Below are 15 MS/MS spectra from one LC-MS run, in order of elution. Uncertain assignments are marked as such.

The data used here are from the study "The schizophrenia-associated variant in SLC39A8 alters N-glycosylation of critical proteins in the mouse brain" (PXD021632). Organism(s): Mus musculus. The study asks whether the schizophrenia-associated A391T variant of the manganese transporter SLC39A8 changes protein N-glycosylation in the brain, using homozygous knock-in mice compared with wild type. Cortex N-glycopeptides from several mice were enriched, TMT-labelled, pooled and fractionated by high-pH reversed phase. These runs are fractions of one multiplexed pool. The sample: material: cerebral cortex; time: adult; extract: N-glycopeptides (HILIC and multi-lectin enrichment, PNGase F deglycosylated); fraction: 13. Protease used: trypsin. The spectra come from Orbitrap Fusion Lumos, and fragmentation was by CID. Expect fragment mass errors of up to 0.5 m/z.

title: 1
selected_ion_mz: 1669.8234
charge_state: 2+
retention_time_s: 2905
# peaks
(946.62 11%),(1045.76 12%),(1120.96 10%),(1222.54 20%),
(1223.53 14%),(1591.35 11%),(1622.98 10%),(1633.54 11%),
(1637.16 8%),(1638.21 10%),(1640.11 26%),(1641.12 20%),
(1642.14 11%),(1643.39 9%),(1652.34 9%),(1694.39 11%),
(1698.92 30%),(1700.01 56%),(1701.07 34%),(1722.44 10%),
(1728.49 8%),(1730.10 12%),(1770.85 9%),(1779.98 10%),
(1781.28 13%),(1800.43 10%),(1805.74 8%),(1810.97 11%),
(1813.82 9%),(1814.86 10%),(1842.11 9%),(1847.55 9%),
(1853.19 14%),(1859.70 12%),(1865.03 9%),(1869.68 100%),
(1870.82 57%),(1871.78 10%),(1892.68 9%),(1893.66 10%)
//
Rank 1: (tmt)-VFFGEHVHGATIN(deam)FTMENQIHQHGK(tmt) selected as M+1
Confidence in the match: 0.15
Runners-up: (tmt)-VFFGEHVHGATIN(deam)FTMENQ(deam)IHQHGK(tmt) (0.10); (tmt)-VFFGEHVHGATIN(deam)FTMEN(deam)QIHQHGK(tmt) (0.10); (tmt)-VFFGEHVHGATIN(deam)FTMENQIHQ(deam)HGK(tmt) (0.10); anything else (0.55)
Annotation, assuming the first: y12 1698.92, b13 1640.11, b13+i 1641.12, b7 1045.76, b6 946.62, b13-NH3 1622.98, y13+i 1814.86, y13 1813.82

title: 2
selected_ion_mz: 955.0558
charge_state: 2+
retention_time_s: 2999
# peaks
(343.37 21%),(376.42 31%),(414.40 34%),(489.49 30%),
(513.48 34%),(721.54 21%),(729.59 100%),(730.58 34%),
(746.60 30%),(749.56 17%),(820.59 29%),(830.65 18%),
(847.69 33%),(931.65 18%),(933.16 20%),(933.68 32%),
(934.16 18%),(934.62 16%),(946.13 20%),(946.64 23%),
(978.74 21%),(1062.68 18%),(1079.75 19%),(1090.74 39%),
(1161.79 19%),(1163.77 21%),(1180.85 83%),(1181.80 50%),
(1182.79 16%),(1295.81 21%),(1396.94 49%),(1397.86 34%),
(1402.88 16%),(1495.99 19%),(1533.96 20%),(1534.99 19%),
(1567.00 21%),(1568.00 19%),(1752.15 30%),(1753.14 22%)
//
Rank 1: (tmt)-LAVTN(deam)TTMTGTVLK(tmt)
Confidence in the match: 0.99
Chemical formula: C78[13C]8H151N17[15N]2O26S; Matched intensity: 73%; Backbone bonds with an ion: 11 of 13; Taxon: Mus musculus; Residues whose order the peaks leave open: G10-V12
Annotation: b5 729.59, y9 1180.85, y9+i 1181.80, y11 1396.94, b3 513.48, b2 414.40, b5+i 730.58, y11+i 1397.86, y6 847.69, y1 376.42, y5 746.60, y2 489.49, y7 978.74, b1 343.37, y10 1295.81, y13 1567.00, b9 1163.77, b13 1533.96, precursor-H2O^2 946.13, y12 1495.99, y8 1079.75, y13+i 1568.00, b13+i 1534.99, b6 830.65, b7 931.65, b8 1062.68, b12-H2O 1402.88

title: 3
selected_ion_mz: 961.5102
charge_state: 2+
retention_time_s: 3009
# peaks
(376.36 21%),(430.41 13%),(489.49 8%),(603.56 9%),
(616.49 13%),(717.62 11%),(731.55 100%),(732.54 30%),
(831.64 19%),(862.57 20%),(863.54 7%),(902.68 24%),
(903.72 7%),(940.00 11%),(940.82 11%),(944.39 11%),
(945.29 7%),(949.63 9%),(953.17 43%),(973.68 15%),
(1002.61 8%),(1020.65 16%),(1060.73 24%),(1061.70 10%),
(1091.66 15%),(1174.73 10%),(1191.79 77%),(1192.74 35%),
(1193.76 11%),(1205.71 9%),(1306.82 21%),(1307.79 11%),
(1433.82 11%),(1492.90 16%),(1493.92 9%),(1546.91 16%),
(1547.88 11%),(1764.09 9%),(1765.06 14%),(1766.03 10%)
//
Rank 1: (tmt)-SLWN(deam)MSAANNNIK(tmt)
Confidence in the match: 0.99
Chemical formula: C78[13C]8H138N20[15N]2O25S; Matched intensity: 83%; Backbone bonds with an ion: 11 of 12; Taxon: Mus musculus; Residues whose order the peaks leave open: S1-L2
Annotation: b4 731.55, y9 1191.79, y9+i 1192.74, b4+i 732.54, y8 1060.73, y6 902.68, y10 1306.82, y1 376.36, b5 862.57, y5 831.64, y11 1492.90, b7 1020.65, b12 1546.91, b8 1091.66, y7 973.68, b3 616.49, b2 430.41, y10+i 1307.79, b12+i 1547.88, y4 717.62, b11 1433.82, y9-NH3 1174.73, y8+i 1061.70, b9 1205.71, b6 949.63, y11+i 1493.92, y3 603.56, y2 489.49, b7-H2O 1002.61, y6+i 903.72, b5+i 863.54

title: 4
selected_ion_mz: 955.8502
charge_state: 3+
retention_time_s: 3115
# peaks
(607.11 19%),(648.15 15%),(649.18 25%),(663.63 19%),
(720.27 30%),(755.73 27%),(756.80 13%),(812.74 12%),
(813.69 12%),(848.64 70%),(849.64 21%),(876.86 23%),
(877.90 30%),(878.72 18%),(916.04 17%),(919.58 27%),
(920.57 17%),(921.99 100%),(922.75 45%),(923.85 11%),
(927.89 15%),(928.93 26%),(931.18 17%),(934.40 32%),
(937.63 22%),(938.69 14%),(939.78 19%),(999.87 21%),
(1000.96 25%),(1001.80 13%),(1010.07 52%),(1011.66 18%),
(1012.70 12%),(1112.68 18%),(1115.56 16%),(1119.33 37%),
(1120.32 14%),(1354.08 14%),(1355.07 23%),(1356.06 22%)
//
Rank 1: (tmt)-IK(tmt)EQVVGLLAQNN(deam)C(cam)SC(cam)ESK(tmt)
Confidence in the match: 0.10
Runners-up: (tmt)-IK(tmt)EQVVGLLAQN(deam)NC(cam)SC(cam)ESK(tmt) (0.10); (tmt)-IK(tmt)EQ(deam)VVGLLAQNNC(cam)SC(cam)ESK(tmt) (0.05); anything else (0.75)
Too few site-determining ions to place the modification firmly.
Annotation, assuming the first: y16-H2O^2 1010.07, b13^2 934.40, b9^2 720.27, b10^2 755.73, b12^2 876.86, b8^2 663.63, b7^2 607.11

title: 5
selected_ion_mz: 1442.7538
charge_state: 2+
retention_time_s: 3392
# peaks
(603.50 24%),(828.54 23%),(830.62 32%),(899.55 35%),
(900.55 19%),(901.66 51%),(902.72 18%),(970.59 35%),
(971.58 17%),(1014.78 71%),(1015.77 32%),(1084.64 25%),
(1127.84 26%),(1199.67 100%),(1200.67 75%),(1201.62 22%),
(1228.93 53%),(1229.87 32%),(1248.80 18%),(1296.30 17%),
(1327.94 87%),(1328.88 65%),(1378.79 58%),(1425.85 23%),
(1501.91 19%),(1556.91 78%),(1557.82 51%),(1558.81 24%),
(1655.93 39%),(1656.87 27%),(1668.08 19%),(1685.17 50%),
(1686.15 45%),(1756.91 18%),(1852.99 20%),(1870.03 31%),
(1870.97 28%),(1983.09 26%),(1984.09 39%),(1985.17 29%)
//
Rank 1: (tmt)-YFC(cam)QAANDQN(deam)NVTILANLQVK(tmt) selected as M+1
Confidence in the match: 0.50
Runners-up: (tmt)-YFC(cam)QAANDQ(deam)NNVTILANLQVK(tmt) selected as M+1 (0.30); (tmt)-YFC(cam)QAANDQ(deam)NN(deam)VTILANLQVK(tmt) (0.05); anything else (0.15)
Annotation, assuming the first: b8 1199.67, y10 1327.94, y12 or b11 1556.91, b8+i 1200.67, y7 1014.78, y10+i 1328.88, y9 1228.93, y6 901.66, y13 1685.17, y13+i 1686.15, b12 1655.93, b6 970.59, b5 899.55, y7+i 1015.77, y9+i 1229.87, y5 830.62, b14 1870.03, y16 1985.17, b14+i 1870.97, b12+i 1656.87, y8 1127.84, b15 1983.09, b7 1084.64, y3 603.50, b10-NH3 1425.85, b4 828.54, b14-NH3 1852.99, y13-NH3 1668.08, b5+i 900.55, b13 1756.91, y6+i 902.72, b6+i 971.58

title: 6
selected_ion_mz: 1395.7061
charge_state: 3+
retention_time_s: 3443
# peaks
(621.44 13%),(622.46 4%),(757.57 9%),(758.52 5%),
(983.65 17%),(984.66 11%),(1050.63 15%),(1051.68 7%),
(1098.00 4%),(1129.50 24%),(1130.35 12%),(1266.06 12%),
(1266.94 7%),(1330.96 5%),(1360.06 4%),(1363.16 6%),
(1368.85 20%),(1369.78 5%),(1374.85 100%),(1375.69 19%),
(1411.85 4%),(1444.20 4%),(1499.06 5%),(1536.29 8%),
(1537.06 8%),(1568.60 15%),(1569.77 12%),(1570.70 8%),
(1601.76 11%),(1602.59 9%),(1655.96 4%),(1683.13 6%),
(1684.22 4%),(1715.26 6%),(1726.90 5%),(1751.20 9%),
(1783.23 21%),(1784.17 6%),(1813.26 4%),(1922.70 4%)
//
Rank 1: (tmt)-IYDISNDM(ox)TIN(deam)EGTN(deam)VTLTC(cam)LATGK(tmt)PEPVISWR
Confidence in the match: 0.45
Runners-up: anything else (0.55)
Annotation: y18^2 1129.50, y30^2 1783.23, y8 983.65, y26^2 1568.60, b7 1050.63, b3 621.44, y21^2 1266.06, y8+i 984.66, b25^2 1601.76, y6 757.57, b7+i 1051.68, b27^2 1715.26, y6+i 758.52, y11 1499.06, b3+i 622.46, b29^2 1813.26, b10 1411.85, b12 1655.96, y24^2 1444.20

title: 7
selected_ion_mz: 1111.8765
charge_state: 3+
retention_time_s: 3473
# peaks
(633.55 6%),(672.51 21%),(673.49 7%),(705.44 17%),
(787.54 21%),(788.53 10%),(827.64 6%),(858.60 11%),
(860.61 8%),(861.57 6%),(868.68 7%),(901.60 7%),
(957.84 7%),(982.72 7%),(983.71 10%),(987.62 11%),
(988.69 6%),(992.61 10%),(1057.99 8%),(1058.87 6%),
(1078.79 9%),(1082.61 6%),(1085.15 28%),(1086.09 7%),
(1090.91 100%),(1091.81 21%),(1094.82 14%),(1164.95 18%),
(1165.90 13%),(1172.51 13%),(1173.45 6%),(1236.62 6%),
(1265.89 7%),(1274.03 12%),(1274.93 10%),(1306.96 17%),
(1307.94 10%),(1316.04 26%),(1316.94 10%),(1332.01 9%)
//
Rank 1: (tmt)-ESLLPVTLQC(cam)N(deam)LTSSSHTLM(ox)YSYWTR
Confidence in the match: 0.35
Runners-up: (tmt)-ESLLPVTLQ(deam)C(cam)NLTSSSHTLM(ox)YSYWTR (0.10); anything else (0.55)
Too few site-determining ions to place the modification firmly.
Annotation, assuming the first: b18-H2O^2 1090.91, b4 672.51, y25^3 992.61, y22^2 1332.01, y16^2 982.72, b4+i 673.49, b8 1082.61, y9 1236.62

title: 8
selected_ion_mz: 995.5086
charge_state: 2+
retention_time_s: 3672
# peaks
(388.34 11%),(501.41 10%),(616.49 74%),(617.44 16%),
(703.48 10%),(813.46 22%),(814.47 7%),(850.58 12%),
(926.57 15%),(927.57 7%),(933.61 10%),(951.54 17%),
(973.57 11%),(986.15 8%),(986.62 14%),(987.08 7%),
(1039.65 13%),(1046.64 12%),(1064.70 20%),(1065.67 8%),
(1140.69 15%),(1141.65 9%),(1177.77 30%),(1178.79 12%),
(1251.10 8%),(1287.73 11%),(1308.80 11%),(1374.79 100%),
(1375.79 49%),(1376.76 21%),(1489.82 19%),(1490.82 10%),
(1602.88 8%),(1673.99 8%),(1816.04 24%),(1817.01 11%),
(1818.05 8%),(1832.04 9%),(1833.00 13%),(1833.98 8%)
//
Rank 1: (tmt)-SALDSFTLIMQTYN(deam)R
Confidence in the match: 0.85
Runners-up: (tmt)-SALDSFTLIMQ(deam)TYNR (0.10)
Too few site-determining ions to place the modification firmly.
Chemical formula: C85[13C]4H141N20[15N]O28S; Matched intensity: 86%; Backbone bonds with an ion: 11 of 14; Taxon: Mus musculus; Residues whose order the peaks leave open: Q11-N14
Annotation, assuming the first: y11 1374.79, b4 616.49, y11+i 1375.79, b9 1177.77, b14 1816.04, y6 813.46, b8 1064.70, y12 1489.82, b7 951.54, b4+i 617.44, y7 926.57, y9 1140.69, precursor-H2O^2 986.62, y8 1039.65, b8-H2O 1046.64, b6 850.58, b9+i 1178.79, b14+i 1817.01, b2 388.34, b10 1308.80, y10 1287.73, b5 703.48, y12+i 1490.82, b7-H2O 933.61, b3 501.41, y9+i 1141.65, y13 1602.88, b8+i 1065.67, y14 1673.99, y6+i 814.47, y7+i 927.57

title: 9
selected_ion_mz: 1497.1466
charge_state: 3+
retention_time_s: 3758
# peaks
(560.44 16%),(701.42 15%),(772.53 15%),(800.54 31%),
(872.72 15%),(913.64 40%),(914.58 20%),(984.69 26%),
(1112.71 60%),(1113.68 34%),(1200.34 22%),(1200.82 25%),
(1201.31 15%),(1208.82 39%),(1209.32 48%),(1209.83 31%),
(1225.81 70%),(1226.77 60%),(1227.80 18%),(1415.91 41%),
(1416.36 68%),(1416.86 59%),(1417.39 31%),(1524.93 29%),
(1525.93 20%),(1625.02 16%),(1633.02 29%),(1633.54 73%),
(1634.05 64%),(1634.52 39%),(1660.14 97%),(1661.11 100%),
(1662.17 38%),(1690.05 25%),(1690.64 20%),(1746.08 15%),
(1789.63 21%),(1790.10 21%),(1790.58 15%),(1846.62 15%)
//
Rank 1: (tmt)-NNEGGVIAQLPSDVTSFN(deam)QTGLK(tmt)PGEEYIVNVVALK(tmt)
Confidence in the match: 0.75
Runners-up: (tmt)-NNEGGVIAQLPSDVTSFNQ(deam)TGLK(tmt)PGEEYIVNVVALK(tmt) (0.10); anything else (0.15)
Too few site-determining ions to place the modification firmly.
Taxon: Mus musculus
Annotation, assuming the first: y13+i 1661.11, y13 1660.14, b10 1225.81, b9 1112.71, b10+i 1226.77, b23^2 1415.91, b7 913.64, y18^2 1208.82, b9+i 1113.68, b6 800.54, y26^2 1633.02, b13 1524.93, b8 984.69, b13+i 1525.93, b7+i 914.58, y3 560.44, a6 772.53, b5 701.42, y6 872.72

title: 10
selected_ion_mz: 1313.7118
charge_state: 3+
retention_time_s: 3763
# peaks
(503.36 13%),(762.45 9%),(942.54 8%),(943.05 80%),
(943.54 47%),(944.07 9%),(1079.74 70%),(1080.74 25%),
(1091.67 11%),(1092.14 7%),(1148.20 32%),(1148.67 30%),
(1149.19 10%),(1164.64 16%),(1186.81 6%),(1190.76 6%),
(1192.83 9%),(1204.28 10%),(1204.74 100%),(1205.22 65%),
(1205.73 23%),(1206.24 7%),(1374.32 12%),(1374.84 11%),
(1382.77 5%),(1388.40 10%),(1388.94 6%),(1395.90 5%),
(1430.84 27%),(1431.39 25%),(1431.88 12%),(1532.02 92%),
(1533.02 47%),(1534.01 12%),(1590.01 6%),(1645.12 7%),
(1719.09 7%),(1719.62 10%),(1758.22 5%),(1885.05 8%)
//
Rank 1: (tmt)-TGDGSN(deam)VTSN(deam)FTK(tmt)DPSILIPELIPGVSYTVK(tmt)
Confidence in the match: 0.85
Runners-up: anything else (0.15)
Chemical formula: C169[13C]12H291N36[15N]3O57; Matched intensity: 64%; Backbone bonds with an ion: 9 of 30; Taxon: Mus musculus; Residues whose order the peaks leave open: T1-D3, G4-N6, V7-N10, F11-D14, P15-I17, P20-L22, P24-K31
Annotation: b19^2 1204.74, y12 1532.02, b14^2 943.05, y8 1079.74, y12+i 1533.02, b18^2 1148.20, b23^2 1430.84, y8+i 1080.74, b10 1164.64, b3 503.36, b22^2 1374.32, b17^2 1091.67, y21^2 1388.40, b6 762.45, y9 1192.83, b14 1885.05, y13 1645.12, y28^2 1719.09, y14 1758.22

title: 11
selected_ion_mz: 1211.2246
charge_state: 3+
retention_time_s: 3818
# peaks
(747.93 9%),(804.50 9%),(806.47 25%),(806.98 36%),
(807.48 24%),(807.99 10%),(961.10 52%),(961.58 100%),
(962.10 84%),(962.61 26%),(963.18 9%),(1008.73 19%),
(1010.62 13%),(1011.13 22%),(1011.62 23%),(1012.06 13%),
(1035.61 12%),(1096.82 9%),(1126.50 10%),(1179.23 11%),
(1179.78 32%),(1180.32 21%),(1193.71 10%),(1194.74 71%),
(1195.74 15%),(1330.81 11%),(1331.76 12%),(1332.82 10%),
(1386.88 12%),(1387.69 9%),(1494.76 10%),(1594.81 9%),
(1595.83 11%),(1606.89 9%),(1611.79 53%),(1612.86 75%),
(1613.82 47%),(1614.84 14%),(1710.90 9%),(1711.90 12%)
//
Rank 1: (tmt)-FSSEAMAETFYLSNIVPQNFDNNSGYWN(deam)R
Confidence in the match: 0.30
Runners-up: (tmt)-FSSEAMAETFYLSNIVPQNFDNN(deam)SGYWNR (0.25); (tmt)-FSSEAMAETFYLSNIVPQNFDN(deam)NSGYWNR (0.20); anything else (0.25)
Too few site-determining ions to place the modification firmly.
Annotation, assuming the first: y13 1612.86, b15^2 961.10, y13+i 1613.82, y13^2 806.98, y8 1011.62, b19^2 1180.32, b16^2 1010.62, y14 1711.90, y13-NH3 1595.83, b10 1330.81, y9 1126.50, y13-H2O 1594.81, b12 1606.89

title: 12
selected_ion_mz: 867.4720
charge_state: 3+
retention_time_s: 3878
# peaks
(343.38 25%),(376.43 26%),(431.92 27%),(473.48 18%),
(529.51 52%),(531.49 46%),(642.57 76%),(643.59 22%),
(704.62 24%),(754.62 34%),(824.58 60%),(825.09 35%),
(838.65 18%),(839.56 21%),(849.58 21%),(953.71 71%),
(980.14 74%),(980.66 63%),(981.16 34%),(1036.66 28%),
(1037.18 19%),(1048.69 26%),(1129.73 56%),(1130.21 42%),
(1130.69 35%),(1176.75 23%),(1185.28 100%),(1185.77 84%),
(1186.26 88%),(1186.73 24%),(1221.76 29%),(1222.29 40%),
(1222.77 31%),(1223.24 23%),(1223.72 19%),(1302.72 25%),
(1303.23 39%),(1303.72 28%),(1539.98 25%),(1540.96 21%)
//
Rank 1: (tmt)-LWLPVN(deam)LTWADLEDK(tmt)DGR
Confidence in the match: 0.95
Chemical formula: C114[13C]8H188N26[15N]2O34; Matched intensity: 48%; Backbone bonds with an ion: 9 of 17; Taxon: Mus musculus; Residues whose order the peaks leave open: P4-V5, L7-A10, L12-D14, K15-D16, G17-R18
Annotation: b16^2 1185.28, b3 642.57, y15^2 980.14, b6 953.71, y12^2 824.58, y17^2 1129.73, b2 529.51, y7^2 531.49, y16^2 1036.66, b7-H2O 1048.69, b1 343.38, b11 1539.98, y4 704.62, y8 1176.75, b3+i 643.59, b11+i 1540.96, b5 838.65

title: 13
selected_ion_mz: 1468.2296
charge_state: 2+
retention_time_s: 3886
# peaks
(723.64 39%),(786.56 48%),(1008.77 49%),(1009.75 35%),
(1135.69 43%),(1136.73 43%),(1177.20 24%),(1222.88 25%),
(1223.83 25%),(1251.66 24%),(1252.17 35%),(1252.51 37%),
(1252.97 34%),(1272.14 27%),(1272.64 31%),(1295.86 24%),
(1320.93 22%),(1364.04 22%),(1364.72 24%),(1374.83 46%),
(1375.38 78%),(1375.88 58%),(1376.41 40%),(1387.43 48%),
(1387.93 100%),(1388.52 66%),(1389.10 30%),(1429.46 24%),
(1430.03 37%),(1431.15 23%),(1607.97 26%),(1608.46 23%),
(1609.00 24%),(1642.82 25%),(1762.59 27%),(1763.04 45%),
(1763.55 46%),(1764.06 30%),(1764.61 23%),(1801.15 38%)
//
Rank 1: (tmt)-FMYDSFDNTYQATIGIDFLSK(tmt) selected as M+1
Confidence in the match: 0.35
Runners-up: (tmt)-FMYDSFDN(deam)TYQATIGIDFLSK(tmt) (0.30); (tmt)-FMYDSFDNTYQ(deam)ATIGIDFLSK(tmt) (0.15); anything else (0.20)
Annotation, assuming the first: y7 1008.77, b4 786.56, b7 1135.69, y4 723.64, y7+i 1009.75, y9 1222.88

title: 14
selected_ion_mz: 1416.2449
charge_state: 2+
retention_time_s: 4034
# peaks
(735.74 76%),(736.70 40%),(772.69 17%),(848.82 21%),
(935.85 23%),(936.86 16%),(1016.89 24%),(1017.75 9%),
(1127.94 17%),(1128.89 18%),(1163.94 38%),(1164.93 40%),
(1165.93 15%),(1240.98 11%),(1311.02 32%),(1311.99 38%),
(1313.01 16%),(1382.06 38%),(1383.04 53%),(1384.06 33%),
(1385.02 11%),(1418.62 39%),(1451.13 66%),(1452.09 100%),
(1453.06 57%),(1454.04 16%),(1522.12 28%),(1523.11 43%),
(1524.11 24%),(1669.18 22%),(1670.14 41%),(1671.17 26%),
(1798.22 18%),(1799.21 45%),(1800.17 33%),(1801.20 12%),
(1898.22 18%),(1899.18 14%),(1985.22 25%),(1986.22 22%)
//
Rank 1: (tmt)-ATAFN(deam)LSVEFAPIILLESHC(cam)AAAR
Confidence in the match: 0.85
Runners-up: anything else (0.15)
Chemical formula: C125[13C]4H204N31[15N]O37S; Matched intensity: 40%; Backbone bonds with an ion: 10 of 23; Taxon: Mus musculus; Residues whose order the peaks leave open: A1-N5, P12-I13, L15-E17, S18-R24
Annotation: b5 735.74, y13 1451.13, b5+i 736.70, b11 1382.06, b9 1163.94, b10 1311.02, y14 1522.12, b8-H2O 1016.89, b7 935.85, y15 1669.18, b6 848.82, y16 1798.22, y10 1127.94, y7 772.69, b7+i 936.86, y11 1240.98

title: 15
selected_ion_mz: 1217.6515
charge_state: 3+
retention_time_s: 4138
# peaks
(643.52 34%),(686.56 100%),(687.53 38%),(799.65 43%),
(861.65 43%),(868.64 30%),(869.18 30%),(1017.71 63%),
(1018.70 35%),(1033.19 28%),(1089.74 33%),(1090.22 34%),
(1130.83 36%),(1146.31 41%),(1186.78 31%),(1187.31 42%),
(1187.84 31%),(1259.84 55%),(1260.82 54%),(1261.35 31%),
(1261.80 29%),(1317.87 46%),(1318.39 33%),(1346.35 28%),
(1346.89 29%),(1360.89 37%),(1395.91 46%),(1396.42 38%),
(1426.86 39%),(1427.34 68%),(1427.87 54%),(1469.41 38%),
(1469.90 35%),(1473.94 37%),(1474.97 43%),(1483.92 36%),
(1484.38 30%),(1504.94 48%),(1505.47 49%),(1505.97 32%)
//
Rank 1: (tmt)-VWN(deam)PAFDVTPHELITGGIITELGVFAPEELR
Confidence in the match: 0.75
Runners-up: anything else (0.25)
Annotation: y26^2 1427.34, y9 1017.71, y11 1259.84, b26^2 1504.94, b24^2 1395.91, b22^2 1317.87, y7 861.65, b19^2 1146.31, b25^2 1469.41, y13 1473.94, y12 1360.89, y10 1130.83, y9+i 1018.70, y5 643.52, b18^2 1089.74, b21^2 1261.35, b13^2 869.18, b23^2 1346.35, b17^2 1033.19